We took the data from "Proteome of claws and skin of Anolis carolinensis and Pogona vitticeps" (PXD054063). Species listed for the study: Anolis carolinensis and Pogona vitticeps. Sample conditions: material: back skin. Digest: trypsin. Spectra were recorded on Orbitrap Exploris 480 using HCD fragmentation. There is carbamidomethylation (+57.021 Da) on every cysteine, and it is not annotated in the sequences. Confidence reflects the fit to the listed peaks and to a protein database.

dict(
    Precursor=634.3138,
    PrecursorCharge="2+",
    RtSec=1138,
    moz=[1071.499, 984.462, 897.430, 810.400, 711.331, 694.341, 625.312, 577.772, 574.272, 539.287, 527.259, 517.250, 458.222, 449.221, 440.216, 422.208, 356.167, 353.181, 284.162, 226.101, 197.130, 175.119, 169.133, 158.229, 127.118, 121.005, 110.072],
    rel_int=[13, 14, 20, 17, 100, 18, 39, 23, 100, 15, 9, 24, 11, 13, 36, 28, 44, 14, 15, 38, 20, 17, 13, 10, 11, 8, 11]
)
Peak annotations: {"175.119": "y1", "517.250": "y7", "574.272": "y8", "711.331": "y9", "356.167": "y9(2+)", "810.400": "y10", "897.430": "y11", "449.221": "y11(2+)", "984.462": "y12", "1071.499": "y13", "197.130": "b2", "284.162": "b3", "458.222": "b5", "353.181": "b4-H2O", "440.216": "b5-H2O", "539.287": "b6-H2O", "169.133": "a2", "625.312": "precursor-H2O(2+)", "110.072": "immonium H"}
Interpretation: (+26.02)-LGSSSVHGGGGGGGR - more likely than not